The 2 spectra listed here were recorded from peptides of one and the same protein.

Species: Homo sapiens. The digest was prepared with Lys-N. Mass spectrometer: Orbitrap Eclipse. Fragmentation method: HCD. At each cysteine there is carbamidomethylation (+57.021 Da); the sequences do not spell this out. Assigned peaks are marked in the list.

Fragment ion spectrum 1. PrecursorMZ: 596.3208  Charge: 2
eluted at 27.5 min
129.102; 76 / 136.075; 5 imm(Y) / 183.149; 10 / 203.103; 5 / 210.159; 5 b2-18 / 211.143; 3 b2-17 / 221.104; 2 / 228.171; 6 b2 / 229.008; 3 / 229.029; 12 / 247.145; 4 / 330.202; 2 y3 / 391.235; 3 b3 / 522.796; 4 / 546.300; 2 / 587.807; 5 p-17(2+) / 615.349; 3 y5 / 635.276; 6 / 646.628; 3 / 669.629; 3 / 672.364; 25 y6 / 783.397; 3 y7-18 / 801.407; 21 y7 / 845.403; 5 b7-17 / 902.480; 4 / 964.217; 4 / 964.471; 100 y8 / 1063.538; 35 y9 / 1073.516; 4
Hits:
#1 KVYEGERPLT | almost certain, 99%

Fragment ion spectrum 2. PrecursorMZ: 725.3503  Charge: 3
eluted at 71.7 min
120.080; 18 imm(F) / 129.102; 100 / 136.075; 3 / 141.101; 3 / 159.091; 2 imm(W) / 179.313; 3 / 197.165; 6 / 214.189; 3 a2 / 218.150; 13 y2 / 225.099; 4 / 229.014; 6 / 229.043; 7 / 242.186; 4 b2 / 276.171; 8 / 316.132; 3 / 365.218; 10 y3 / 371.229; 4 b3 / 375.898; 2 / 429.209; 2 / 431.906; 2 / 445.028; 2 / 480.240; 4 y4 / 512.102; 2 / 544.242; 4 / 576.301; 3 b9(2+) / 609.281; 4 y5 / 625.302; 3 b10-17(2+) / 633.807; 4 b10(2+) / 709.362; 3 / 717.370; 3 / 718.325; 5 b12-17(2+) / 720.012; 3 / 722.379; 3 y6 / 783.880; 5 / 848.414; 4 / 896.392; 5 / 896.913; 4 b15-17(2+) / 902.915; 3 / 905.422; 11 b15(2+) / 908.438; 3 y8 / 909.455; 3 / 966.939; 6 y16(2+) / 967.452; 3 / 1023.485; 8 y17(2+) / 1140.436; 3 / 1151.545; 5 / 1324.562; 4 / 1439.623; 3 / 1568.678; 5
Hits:
#1 KIEWLESHQDADIEDFKA | almost certain, 99%

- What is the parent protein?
  Endoplasmic reticulum chaperone BiP (HSPA5, P11021).

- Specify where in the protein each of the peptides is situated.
  KVYEGERPLT (464-473), KIEWLESHQDADIEDFKA (601-618).

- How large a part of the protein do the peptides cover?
  28 of 654 amino acid residues (4%).